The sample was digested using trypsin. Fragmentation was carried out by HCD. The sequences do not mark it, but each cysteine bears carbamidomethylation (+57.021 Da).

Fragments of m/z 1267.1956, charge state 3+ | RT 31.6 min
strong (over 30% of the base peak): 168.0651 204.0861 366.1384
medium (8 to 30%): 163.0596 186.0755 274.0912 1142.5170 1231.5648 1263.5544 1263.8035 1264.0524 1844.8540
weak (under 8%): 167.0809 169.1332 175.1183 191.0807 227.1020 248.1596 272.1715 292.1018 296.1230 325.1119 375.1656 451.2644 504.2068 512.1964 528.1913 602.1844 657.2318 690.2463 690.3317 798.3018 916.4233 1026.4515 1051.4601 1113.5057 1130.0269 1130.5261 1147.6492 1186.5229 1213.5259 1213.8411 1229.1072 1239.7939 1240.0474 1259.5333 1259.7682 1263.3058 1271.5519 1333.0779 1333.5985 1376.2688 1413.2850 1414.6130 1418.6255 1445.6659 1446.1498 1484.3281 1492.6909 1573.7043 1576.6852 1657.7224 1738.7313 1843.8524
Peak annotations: no ion series assigned
Ranking: none found